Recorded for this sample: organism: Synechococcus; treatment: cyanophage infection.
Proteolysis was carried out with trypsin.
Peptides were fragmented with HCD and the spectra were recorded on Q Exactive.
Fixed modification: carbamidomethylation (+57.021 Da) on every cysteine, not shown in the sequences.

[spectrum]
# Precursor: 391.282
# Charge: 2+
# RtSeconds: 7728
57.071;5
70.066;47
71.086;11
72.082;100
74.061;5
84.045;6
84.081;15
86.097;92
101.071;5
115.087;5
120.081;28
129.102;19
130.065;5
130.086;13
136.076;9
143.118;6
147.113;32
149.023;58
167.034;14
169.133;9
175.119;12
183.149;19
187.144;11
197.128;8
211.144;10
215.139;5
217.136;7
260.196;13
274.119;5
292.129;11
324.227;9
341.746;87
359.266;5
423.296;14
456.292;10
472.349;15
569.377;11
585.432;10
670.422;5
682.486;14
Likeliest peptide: VPILVIK, near certain, 99%
Modified residues: none | Chemical formula: C39H72N8O8 | Matched intensity: 70% | Bond coverage: 6 of 6
Explained peaks:
ion	m/z
imm V	72.082
imm L/I	86.097
y6^2	341.746
imm P	70.066
y1	147.113
internal PI-28	183.149
y1-18	129.102
y4	472.349
imm K-17	84.081
y6	682.486
b4	423.296
y1-17	130.086
y2	260.196
y5	585.432
internal PI	211.144
a2	169.133
internal PIL	324.227
b2	197.128
y3	359.266